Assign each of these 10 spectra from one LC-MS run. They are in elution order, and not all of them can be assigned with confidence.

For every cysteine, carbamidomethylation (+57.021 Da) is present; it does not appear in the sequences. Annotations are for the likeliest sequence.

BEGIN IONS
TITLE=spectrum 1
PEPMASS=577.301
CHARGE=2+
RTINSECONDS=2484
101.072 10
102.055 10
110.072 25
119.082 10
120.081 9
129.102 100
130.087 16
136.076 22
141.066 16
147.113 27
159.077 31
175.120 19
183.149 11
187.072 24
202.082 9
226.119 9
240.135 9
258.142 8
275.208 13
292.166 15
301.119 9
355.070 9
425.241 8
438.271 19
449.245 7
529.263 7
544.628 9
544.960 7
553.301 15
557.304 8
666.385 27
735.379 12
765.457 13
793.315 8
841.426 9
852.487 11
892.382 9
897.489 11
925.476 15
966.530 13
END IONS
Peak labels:
ion	m/z
y1+ +K	147.113
y2+ +K	275.208
y3+ +Y	438.271
y4+ +D	553.301
y5+ +L	666.385
y6+ +V	765.457
y7+ +S	852.487
y8+ +N	966.530
b2+ +GE	187.072
b3+ +N	301.119
y1-H2O+	129.102
y1-NH3+	130.087
a2+	159.077
immonium E	102.055
immonium Y	136.076
Candidate: GENSVLDYKK via the M+1 peak (confidence 99%)
Source protein: Signal peptidase complex subunit 3 (DPMN_116223, A0A9D4KNK7)

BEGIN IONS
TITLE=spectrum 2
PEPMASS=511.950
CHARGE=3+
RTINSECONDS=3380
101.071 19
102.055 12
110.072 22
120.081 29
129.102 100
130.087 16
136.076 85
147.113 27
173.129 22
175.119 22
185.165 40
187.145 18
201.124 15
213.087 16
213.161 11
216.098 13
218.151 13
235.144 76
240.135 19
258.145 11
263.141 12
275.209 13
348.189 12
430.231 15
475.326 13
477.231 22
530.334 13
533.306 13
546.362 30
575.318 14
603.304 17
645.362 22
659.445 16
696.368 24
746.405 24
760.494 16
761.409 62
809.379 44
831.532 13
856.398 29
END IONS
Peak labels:
ion	m/z
y1+ +K	147.113
y2+ +K	275.209
y4+ +SL	475.326
y5+ +A	546.362
y6+ +I	659.445
y7+ +T	760.494
y8+ +A	831.532
b2+ +LS	201.124
y1-H2O+	129.102
y1-NH3+	130.087
a2+	173.129
immonium Q	101.071
immonium E	102.055
Candidate: LSQEDQATIASLKK via the M+2 peak (confidence 99%)
Source protein: Cilia- and flagella-associated protein 58 central coiled coil domain-containing protein (DPMN_067415, A0A9D3YX86)

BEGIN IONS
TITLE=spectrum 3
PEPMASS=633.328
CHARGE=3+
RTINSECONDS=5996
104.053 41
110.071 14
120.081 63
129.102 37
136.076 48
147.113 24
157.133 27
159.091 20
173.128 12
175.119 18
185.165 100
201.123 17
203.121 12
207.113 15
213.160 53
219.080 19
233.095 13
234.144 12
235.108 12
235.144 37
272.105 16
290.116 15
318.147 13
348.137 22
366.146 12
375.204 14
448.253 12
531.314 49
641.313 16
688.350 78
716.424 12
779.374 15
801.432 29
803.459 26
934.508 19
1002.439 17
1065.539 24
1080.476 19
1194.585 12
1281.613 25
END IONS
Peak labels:
ion	m/z
y1+ +K	147.113
y2+ +S	234.144
y5+ +PLS	531.314
y7+ +GK	716.424
y9+ +M[Oxidation]A	934.508
y10+ +M	1065.539
y11+ +E	1194.585
y12+ +S	1281.613
y12++	641.313
b2+ +IV	213.160
y1-H2O+	129.102
a2+	185.165
internal MTG-H2O	272.105
internal MTG	290.116
immonium M	104.053
Candidate: IVMTGISEMM[Oxidation]AGKPLSSK via the M+2 peak (confidence 95%)
Source protein: Sulfide:quinone oxidoreductase, mitochondrial (DPMN_095650, A0A9D4L8D2)

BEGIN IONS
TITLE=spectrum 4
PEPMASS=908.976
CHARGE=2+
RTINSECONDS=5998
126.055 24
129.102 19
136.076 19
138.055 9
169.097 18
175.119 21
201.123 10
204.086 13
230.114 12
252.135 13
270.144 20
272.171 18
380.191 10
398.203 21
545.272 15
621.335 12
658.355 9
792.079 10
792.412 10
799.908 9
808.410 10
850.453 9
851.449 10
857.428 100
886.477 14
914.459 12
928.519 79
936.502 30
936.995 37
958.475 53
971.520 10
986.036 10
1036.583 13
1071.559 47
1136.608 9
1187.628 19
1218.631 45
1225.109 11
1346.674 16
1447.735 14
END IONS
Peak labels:
ion	m/z
y1+ +R	175.119
y2+ +P	272.171
y7+	857.428
y8+ +T	958.475
y9+ +L	1071.559
y10+ +F	1218.631
y11+ +Q	1346.674
y12+ +T	1447.735
y14++ +PA	808.410
b2+ +VT	201.123
y14-NH3++	799.908
internal PA	169.097
internal TQ	230.114
internal TPA-H2O	252.135
internal TPA	270.144
internal PATQ	398.203
internal PATQF	545.272
internal PATQFL	658.355
Candidate: VTPATQFLTPQCSLPR via the M+1 peak (confidence 99%)
Source protein: Uncharacterized protein (DPMN_089869, A0A9D4QXU3)

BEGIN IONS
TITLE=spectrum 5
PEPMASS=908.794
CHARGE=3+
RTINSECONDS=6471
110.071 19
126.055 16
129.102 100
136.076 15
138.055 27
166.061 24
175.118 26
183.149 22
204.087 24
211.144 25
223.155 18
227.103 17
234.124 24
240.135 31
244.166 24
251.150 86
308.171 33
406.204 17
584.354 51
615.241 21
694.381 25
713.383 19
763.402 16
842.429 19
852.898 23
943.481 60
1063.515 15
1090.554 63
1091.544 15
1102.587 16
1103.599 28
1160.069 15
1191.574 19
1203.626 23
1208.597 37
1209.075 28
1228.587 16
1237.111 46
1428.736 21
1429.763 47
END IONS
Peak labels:
ion	m/z
y1+ +R	175.118
y4+ +SGS	406.204
y7+ +MII	763.402
y10+ +NAD	1063.515
y11+ +Q	1191.574
b2+ +LH	251.150
b3+ +G	308.171
b12+	1203.626
y16-NH3++	852.898
a2+	223.155
immonium H	110.071
Candidate: LHGPPGESIIMAAEKQNADMIISGSR via the M+2 peak (confidence 80%); LHGPPGESIIMAAEKQ[Deamidated]NADMIISGSR via the M+1 peak (confidence 10%)
A deamidated peptide is hard to tell from a heavier isotope of the unmodified one.

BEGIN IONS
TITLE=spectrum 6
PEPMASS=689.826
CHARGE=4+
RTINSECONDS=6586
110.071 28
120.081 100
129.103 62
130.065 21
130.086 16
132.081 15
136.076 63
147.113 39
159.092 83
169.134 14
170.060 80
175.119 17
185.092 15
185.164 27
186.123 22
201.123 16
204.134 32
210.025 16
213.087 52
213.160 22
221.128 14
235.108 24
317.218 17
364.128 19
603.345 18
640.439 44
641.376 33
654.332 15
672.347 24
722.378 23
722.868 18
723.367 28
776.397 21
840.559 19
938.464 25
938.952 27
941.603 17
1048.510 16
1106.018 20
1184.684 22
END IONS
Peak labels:
ion	m/z
y1+ +K	147.113
y2+ +G	204.134
y3+ +I	317.218
y7+	722.378
y12++	654.332
y13++ +H	722.868
y17++	938.464
y19++ +GY	1048.510
y20++ +N[Deamidated]	1106.018
y1-H2O+	129.103
y1-NH3+	130.086
y2-H2O+	186.123
internal PD-CO	185.092
internal PD	213.087
immonium H	110.071
immonium F	120.081
immonium Y	136.076
immonium W	159.092
y13++ M+1	723.367
Candidate: WPDFN[Deamidated]GYGFNLHAEKEQGGQYIGK (confidence 75%); WPDFNGYGFNLHAEKEQGGQYIGK via the M+1 peak (confidence 10%)
A deamidated peptide is hard to tell from a heavier isotope of the unmodified one.
Source protein: PDZ domain-containing protein (DPMN_010109, A0A9D4S0R2)

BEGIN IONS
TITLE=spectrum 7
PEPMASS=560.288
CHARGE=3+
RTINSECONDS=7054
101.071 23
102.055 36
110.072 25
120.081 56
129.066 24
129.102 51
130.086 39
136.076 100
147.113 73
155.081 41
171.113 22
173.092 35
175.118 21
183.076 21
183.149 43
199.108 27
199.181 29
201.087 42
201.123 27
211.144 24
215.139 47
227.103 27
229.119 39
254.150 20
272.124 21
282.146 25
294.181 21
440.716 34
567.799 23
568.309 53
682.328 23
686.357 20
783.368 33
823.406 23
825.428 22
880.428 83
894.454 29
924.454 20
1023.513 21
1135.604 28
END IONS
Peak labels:
ion	m/z
y1+ +K	147.113
y2+ +F	294.181
y5+ +MQE	682.328
y6+ +T	783.368
y7+ +P	880.428
y7++	440.716
b2+ +GA	129.066
y1-H2O+	129.102
y1-NH3+	130.086
a2+	101.071
internal AAE	272.124
immonium E	102.055
immonium F	120.081
Candidate: GAATAAELIPTMQEFK via the M+1 peak (confidence 90%)
Source protein: Methenyltetrahydrofolate synthase domain-containing protein (DPMN_070751, A0A9D3Z3N2)

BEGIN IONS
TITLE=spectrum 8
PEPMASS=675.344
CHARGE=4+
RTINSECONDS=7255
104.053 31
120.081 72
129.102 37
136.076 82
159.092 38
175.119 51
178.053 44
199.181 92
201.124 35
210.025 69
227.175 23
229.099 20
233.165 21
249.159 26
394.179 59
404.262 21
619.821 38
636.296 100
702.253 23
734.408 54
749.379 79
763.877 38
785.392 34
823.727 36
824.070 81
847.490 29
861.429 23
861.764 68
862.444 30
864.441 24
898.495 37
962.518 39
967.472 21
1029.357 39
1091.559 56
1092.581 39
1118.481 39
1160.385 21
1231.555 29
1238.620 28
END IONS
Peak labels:
ion	m/z
y1+ +R	175.119
y3+ +TK	404.262
y6+ +SKD	734.408
y7+ +I	847.490
y8+ +D	962.518
y9+ +E	1091.559
y10+ +F	1238.620
y10++	619.821
y19+++	785.392
y20+++ +D	823.727
y21+++ +L	861.429
b2+ +IL	227.175
b8+	967.472
a2+	199.181
internal IS	201.124
immonium F	120.081
immonium Y	136.076
y21+++ M+1	861.764
Candidate: ILDERPENVYDIFEDISKDTKR via the M+3 peak (confidence 95%)

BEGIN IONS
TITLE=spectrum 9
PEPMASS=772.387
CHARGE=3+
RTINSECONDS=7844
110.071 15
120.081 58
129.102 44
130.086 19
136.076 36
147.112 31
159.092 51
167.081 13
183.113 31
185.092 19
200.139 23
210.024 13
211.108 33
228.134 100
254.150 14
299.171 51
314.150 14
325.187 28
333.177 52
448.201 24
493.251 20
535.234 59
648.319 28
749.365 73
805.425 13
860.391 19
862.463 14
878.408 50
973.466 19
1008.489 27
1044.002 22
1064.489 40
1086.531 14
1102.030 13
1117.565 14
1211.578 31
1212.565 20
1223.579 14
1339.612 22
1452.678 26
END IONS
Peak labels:
ion	m/z
y1+ +K	147.112
y3+ +GE	333.177
y4+ +D	448.201
y5+ +S	535.234
y6+ +L	648.319
y8+ +ET	878.408
y9+ +W	1064.489
y11+ +QF	1339.612
y12+ +I	1452.678
y18++	1008.489
y19++ +A	1044.002
b2+ +LN	228.134
b3+ +A	299.171
b8+	749.365
b9+ +L	862.463
y1-H2O+	129.102
y1-NH3+	130.086
y8-H2O+	860.391
b2-NH3+	211.108
a2+	200.139
immonium H	110.071
immonium F	120.081
immonium W	159.092
Candidate: LNAAGQGHLIQFWETLSDGEK via the M+1 peak (confidence 99%)
Source protein: UDP-N-acetylglucosamine diphosphorylase (DPMN_012763, A0A9D4N328)

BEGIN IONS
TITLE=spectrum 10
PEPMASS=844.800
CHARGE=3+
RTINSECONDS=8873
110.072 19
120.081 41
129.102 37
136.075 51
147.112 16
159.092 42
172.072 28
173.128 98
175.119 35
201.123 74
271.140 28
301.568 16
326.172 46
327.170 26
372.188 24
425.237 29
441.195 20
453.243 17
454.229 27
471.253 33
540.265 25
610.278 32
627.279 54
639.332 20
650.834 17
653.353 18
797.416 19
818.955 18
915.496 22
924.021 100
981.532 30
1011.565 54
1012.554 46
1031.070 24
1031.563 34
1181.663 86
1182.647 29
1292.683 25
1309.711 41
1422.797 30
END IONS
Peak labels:
ion	m/z
y1+ +R	175.119
y6+	797.416
y8+ +TL	1011.565
y10+ +GI	1181.663
y11+ +Q	1309.711
y12+ +I	1422.797
y14++ +DV	818.955
y16++ +PL	924.021
y17++ +D	981.532
y18++ +V	1031.070
b2+ +SL	201.123
b4+ +GN	372.188
b5+ +V	471.253
y11-NH3+	1292.683
b5-H2O+	453.243
b5-NH3+	454.229
a2+	173.128
internal GN	172.072
internal GNV	271.140
internal DPL	326.172
internal VDPL	425.237
internal DPLD	441.195
immonium H	110.072
y18++ M+1	1031.563
Candidate: SLGNVVDPLDVIQGITLEDLHKR via the M+1 peak (confidence 99%)
Source protein: Valine--tRNA ligase (DPMN_092184, A0A9D4R1F4)

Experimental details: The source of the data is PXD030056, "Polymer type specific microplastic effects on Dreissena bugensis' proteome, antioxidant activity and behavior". The sample comes from Dreissena rostriformis bugensis. Quagga mussels (Dreissena bugensis) were exposed for nine days to microplastic particles of polyamide, polyethylene terephthalate, polystyrene or polylactic acid, or to ground mussel shell as a natural particle control. Behaviour, antioxidant enzyme activity and the digestive gland proteome were compared between exposure groups. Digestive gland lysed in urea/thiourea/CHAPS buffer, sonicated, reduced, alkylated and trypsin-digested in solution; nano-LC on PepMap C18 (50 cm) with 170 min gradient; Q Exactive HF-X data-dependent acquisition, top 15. The sample: material: digestive gland. The protease used was trypsin. Source instrument: Q Exactive HF-X.